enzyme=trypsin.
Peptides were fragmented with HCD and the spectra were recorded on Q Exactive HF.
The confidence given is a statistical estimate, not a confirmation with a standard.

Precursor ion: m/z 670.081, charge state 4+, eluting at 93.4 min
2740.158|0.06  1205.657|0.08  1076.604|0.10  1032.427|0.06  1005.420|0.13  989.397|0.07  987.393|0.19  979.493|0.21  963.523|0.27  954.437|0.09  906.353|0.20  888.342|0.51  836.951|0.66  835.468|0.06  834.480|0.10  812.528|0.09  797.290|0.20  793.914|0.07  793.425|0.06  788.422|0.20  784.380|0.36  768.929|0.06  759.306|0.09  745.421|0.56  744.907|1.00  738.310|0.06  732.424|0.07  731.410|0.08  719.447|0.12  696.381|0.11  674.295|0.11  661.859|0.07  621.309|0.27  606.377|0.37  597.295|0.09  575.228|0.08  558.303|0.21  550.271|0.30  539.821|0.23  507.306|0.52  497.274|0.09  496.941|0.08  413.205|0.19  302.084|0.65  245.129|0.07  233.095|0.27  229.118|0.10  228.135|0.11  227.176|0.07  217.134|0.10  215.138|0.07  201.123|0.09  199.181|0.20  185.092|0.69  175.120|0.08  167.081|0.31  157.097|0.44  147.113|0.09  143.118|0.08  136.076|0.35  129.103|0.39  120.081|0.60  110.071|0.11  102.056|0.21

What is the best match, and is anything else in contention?
EMASDKDEVPSPSVEIEDIVGFRK
Conf.: very high

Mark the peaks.
ion	m/z
a1	102.056
F immonium	120.081
y1-H2O	129.103
y1	147.113
internal VG	157.097
internal PS-H2O	167.081
internal PS	185.092
internal EV-CO	201.123
y3-NH3^2	217.134
internal EV	229.118
a2	233.095
internal EVPS	413.205
y13^3	496.941
y13^3 isotope	497.274
y4	507.306
y15^3	558.303
y5	606.377
y12^2	696.381
y13^2	744.907
b7-H2O	759.306
y14^2	788.422
y7	834.480
y15^2	836.951
b8-H2O	888.342
b8	906.353
y8	963.523
b9	1005.420
y9	1076.604
y10	1205.657